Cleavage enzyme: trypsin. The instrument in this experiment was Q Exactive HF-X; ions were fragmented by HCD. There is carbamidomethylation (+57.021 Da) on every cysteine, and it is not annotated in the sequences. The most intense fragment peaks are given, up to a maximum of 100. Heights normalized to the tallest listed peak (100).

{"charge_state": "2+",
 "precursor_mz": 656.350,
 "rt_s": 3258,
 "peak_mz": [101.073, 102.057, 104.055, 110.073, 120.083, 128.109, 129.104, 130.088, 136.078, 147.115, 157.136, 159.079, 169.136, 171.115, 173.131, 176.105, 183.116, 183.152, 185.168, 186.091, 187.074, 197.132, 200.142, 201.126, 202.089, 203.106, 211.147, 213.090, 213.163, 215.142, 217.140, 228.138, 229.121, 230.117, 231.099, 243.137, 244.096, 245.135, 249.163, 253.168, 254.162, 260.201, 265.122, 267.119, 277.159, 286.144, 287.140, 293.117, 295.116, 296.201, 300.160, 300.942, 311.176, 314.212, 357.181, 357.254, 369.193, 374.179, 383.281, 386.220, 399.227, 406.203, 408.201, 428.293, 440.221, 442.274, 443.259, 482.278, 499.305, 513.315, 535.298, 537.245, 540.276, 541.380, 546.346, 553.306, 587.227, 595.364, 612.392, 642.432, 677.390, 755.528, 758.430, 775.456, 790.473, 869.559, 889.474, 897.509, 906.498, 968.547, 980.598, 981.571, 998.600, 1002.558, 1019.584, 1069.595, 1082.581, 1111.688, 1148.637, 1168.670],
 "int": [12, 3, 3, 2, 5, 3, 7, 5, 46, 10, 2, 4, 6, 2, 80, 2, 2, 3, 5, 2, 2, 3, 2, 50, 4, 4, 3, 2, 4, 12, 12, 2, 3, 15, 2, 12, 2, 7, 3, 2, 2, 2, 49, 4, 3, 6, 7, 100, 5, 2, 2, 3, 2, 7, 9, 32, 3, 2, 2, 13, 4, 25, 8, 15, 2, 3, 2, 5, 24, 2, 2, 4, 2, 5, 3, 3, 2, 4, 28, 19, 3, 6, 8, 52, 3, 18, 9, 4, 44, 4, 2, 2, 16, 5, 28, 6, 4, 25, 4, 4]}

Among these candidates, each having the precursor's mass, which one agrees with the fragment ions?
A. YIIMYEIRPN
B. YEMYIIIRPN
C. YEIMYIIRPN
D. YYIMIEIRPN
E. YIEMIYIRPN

Answer: C
Count of matched b and y ions: 5 for A, 8 for B, 11 for C, 5 for D and 9 for E.

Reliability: near certain
Fragment assignments:
230.117	y2+
386.220	y3+
499.305	y4+
612.392	y5+
775.456	y6+
906.498	y7+
1019.584	y8+
1148.637	y9+
293.117	b2+
406.203	b3+
537.245	b4+
1082.581	b8+
213.090	y2-NH3+
369.193	y3-NH3+
482.278	y4-NH3+
595.364	y5-NH3+
758.430	y6-NH3+
889.474	y7-NH3+
1002.558	y8-NH3+
265.122	a2+
215.142	internal EI-CO
217.140	internal IM-CO
243.137	internal EI
245.135	internal IM
249.163	internal YI-CO
254.162	internal RP
267.119	internal MY-CO
277.159	internal YI
295.116	internal MY
374.179	internal EIM
383.281	internal IIR
408.201	internal IMY
546.346	internal YIIR
102.057	immonium E
104.055	immonium M
136.078	immonium Y